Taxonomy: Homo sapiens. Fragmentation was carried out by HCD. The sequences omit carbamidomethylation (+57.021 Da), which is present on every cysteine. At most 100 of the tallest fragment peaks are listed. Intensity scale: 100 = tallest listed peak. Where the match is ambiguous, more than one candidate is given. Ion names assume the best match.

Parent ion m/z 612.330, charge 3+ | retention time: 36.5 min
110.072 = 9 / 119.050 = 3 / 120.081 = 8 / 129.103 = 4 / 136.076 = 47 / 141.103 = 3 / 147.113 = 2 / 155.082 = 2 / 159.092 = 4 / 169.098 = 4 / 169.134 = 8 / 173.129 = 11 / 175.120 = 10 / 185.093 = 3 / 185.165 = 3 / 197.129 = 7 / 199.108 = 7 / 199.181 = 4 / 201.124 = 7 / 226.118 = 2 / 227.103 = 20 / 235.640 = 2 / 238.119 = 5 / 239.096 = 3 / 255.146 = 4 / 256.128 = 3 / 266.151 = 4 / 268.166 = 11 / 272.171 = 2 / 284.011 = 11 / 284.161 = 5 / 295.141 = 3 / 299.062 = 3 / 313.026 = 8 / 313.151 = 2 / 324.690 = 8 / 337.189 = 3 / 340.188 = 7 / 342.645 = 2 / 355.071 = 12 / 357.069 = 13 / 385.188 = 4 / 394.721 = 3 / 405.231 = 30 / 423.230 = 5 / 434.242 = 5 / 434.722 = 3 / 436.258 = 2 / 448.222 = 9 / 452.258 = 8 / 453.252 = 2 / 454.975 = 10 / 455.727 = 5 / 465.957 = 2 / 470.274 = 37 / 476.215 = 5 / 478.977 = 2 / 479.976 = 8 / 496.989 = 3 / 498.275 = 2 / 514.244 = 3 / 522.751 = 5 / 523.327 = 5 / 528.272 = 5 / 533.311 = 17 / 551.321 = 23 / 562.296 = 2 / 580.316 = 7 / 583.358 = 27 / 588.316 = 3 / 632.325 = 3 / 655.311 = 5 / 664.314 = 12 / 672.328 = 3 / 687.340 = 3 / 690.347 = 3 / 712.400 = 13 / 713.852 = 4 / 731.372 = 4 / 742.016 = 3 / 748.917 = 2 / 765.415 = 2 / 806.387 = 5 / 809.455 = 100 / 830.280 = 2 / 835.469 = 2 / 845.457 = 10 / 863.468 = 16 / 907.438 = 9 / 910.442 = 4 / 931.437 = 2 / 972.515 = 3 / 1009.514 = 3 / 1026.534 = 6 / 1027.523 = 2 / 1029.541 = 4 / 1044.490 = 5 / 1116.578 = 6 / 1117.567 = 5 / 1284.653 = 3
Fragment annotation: 136.08: Imm-Y; 141.10: int. AP-CO; 169.10: int. AP; 169.13: a2; 175.12: y1; 185.09: int. PS; 197.13: b2; 199.11: int. PT; 227.10: int. PE; 235.64: y4++; 238.12: int. APS-H2O; 255.15: y2-NH3; 256.13: int. APS; 266.15: int. PSV-H2O; 268.17: b3; 272.17: y2; 284.16: int. PSV; 313.15: int. PASG; 340.19: int. PEL; 405.23: y7++; 434.24: b5-H2O; 452.26: b5; 453.25: y4-NH3; 470.27: y4; 476.22: int. PASGY; 523.33: a6; 533.31: b6-H2O; 551.32: b6; 583.36: y5; 712.40: y6; 809.46: y7; 835.47: a10; 845.46: b10-H2O; 863.47: b10; 972.52: y8; 1026.53: b11; 1029.54: y9; 1116.58: y10; 1284.65: y12
Best hit: PVAPSVPASGYPELPTPR [0.99]
PTMs: none; Calculated monoisotopic mass: 1833.9625 Da; Bonds covered: 13 of 17; Order not fixed by the main ion series: P1-V2, P4-S5, P7-A8, P15-T16